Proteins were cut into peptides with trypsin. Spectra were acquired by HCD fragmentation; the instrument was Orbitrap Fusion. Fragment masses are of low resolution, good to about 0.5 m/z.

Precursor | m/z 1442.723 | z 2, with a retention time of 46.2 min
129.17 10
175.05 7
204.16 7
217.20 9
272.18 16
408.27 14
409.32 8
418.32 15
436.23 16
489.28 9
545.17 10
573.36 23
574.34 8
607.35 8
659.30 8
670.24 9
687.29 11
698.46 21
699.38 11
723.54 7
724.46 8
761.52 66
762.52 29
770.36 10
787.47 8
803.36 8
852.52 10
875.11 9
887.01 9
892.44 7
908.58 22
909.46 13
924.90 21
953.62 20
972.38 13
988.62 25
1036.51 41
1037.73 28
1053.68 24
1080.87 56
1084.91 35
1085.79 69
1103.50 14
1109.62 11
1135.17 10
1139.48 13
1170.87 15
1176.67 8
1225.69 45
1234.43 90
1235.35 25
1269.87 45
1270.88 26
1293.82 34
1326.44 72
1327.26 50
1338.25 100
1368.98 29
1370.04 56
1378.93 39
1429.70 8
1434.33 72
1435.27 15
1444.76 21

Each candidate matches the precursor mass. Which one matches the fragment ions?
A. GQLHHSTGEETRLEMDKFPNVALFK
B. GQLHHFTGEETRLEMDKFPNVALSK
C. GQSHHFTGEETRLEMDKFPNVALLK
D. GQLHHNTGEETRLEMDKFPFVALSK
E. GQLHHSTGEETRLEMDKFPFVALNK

The peptide is GQLHHNTGEETRLEMDKFPFVALSK (D).

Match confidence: 0.99
Assignments:
mz,ion
129.17,y1-H2O
217.20,y2-NH3
408.27,a4
418.32,y4 or b4-H2O
436.23,b4
573.36,b5
574.34,b5 iso1
659.30,a6
670.24,b6-NH3
687.29,b6
761.52,y7
762.52,y7 iso1
770.36,b7-H2O
908.58,y8
909.46,y8 iso1
1036.51,y9
1103.50,b10
1176.67,a11
1234.43,b21 2+
1269.87,b22 2+
1293.82,y22 2+
1326.44,b23 2+
1370.04,b24 2+